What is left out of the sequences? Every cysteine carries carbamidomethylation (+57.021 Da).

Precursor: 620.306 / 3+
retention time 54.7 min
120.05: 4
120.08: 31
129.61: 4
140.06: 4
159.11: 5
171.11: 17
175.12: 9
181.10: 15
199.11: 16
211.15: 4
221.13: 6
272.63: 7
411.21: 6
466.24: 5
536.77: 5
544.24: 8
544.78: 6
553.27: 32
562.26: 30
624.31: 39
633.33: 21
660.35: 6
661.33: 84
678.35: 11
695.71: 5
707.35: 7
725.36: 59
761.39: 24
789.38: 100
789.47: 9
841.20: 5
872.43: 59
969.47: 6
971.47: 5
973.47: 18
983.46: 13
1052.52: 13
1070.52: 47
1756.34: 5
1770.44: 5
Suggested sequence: [Carbamyl]-SSRTSVQPTFTASQYR
Certainty: 85%
Alternative assignments: none
Elemental formula: C78H123N25O28
Theoretical neutral mass: 1857.8969 Da
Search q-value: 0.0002
Measured neutral mass: 1857.896 Da
Residues whose order the peaks leave open: S1-S5, Q14-Y15
Fragment annotation:
m/z 120.08: immonium F
m/z 171.11: internal PT-CO
m/z 175.12: y1
m/z 181.10: internal PT-H2O
m/z 199.11: internal PT
m/z 272.63: b5-H2O++
m/z 466.24: y3
m/z 544.24: b5-H2O
m/z 553.27: y4
m/z 562.26: b5
m/z 624.31: y5
m/z 633.33: a6
m/z 661.33: b6
m/z 707.35: y6-H2O
m/z 725.36: y6
m/z 761.39: a7
m/z 789.38: b7
m/z 872.43: y7
m/z 969.47: b9-H2O
m/z 973.47: y8
m/z 1052.52: y9-H2O
m/z 1070.52: y9

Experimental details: enzyme=trypsin. These are HCD spectra acquired on Orbitrap Exploris 480.